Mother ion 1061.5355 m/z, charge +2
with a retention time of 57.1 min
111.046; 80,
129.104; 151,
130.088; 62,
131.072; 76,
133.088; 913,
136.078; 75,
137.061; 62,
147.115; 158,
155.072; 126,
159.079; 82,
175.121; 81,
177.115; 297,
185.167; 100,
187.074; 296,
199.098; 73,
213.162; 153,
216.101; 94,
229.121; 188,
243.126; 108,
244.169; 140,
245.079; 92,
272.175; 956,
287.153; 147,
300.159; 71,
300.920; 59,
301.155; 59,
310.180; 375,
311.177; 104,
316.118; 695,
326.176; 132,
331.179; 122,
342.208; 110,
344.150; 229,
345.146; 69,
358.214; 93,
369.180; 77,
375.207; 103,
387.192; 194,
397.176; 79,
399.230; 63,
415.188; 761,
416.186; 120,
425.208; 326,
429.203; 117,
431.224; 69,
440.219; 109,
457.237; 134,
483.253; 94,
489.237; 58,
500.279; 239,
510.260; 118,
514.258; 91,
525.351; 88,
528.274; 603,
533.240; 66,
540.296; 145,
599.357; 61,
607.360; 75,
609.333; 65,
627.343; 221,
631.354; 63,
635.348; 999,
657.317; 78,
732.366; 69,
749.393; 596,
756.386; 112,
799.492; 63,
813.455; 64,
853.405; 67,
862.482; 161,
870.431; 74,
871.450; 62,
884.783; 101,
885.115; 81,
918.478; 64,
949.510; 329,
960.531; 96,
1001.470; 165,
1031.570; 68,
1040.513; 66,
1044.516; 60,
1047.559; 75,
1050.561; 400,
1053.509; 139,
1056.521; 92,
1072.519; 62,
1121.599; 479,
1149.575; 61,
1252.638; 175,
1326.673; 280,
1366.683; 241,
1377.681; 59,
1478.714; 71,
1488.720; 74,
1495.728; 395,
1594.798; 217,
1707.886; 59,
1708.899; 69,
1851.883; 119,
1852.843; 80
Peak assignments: y5 = 635.348; b4 = 415.188; b3 = 316.118; b5 = 528.274; y6 = 749.393; y10 = 1121.599; y9 = 1050.561; y13 = 1495.728; y2 = 310.180; y8 = 949.510; y3 = 425.208; b2 = 187.074; y12 = 1366.683; a5 = 500.279; int(DEV) = 344.150; b6 = 627.343; y14 = 1594.798; a4 = 387.192; int(EV) = 229.121; y11 = 1252.638; b9 = 1001.470; y7 = 862.482; y1 = 147.115; int(VL) = 213.162; y1-H2O = 129.104; int(DEVL) = 457.237; int(PID) = 326.176; b5-H2O = 510.260; b7 = 756.386; int(EVL) = 342.208; int(NPID) = 440.219; int(VL-CO) = 185.167; int(DE) = 245.079; a2 = 159.079; b4-H2O = 397.176; immonium Y = 136.078; b8 = 870.431; y13-NH3 = 1478.714; y6-NH3 = 732.366; y15 isotope = 1708.899; b8-NH3 = 853.405; b6-H2O = 609.333; y1-NH3 = 130.088; b10 = 1072.519; a10 = 1044.516; y15 = 1707.886; int(PIDY) = 489.237
Likeliest peptide: ADEVLVENMATSINPIDYK (99%)
Modified residues: none
Precursor error: +12.5 ppm
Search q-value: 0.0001
Observed mass: 2121.056 Da

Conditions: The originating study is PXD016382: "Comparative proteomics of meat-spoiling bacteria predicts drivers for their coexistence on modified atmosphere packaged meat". Sample details: material: bacterial cells; medium: meat simulation medium; time: exponential growth phase. Proteins were digested with trypsin. Mass spectrometer: Q Exactive HF-X. Fragmentation method: HCD.